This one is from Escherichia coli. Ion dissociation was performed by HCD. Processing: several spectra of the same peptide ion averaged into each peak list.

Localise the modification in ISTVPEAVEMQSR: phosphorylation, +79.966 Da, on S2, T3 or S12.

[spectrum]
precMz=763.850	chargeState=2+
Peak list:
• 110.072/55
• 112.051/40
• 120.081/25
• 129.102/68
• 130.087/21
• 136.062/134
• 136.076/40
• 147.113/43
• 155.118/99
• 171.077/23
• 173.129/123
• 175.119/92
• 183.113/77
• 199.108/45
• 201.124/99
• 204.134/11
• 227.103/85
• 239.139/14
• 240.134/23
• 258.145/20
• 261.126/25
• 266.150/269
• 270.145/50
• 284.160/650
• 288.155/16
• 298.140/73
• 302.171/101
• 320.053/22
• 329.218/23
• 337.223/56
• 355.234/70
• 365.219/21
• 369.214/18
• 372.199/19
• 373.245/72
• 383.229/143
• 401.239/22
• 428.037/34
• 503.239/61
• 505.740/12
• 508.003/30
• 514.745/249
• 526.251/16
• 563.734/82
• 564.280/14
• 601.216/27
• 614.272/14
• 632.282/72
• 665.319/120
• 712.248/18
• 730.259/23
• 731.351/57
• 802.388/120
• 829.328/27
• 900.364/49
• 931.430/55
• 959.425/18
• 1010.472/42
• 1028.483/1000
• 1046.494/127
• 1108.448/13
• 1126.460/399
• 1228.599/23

ion(s): b_3 at 302.171, y_9²⁺ at 563.734 and y_9 at 1126.460 | fits: S12 | does not fit: T3. The evidence from b_2 at 201.124, b_3 at 302.171 and y_9 at 1126.460 fits S12 and not S2. The modified residue is S12: ISTVPEAVEMQS[Phospho]R.

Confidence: 99%
Peak labels: 173.129 a_2 | 175.119 y_1 | 183.113 b_2-H2O | 199.108 internal PE-CO | 201.124 b_2 | 227.103 internal PE | 270.145 internal STV-H2O | 284.160 b_3-H2O | 288.155 internal STV | 298.140 internal PEA | 302.171 b_3 | 372.199 y_3-H3PO4 | 373.245 a_4 | 383.229 b_4-H2O | 401.239 b_4 | 503.239 y_4-H3PO4 | 514.745 y_9-H3PO4²⁺ | 526.251 internal PEAVE | 563.734 y_9²⁺ | 564.280 y_10-H3PO4²⁺ | 601.216 y_4 | 632.282 y_5-H3PO4 | 712.248 y_5-H2O | 730.259 y_5 | 731.351 y_6-H3PO4 | 802.388 y_7-H3PO4 | 829.328 y_6 | 900.364 y_7 | 931.430 y_8-H3PO4 | 1028.483 y_9-H3PO4 | 1108.448 y_9-H2O | 1126.460 y_9 | 1228.599 y_11-H3PO4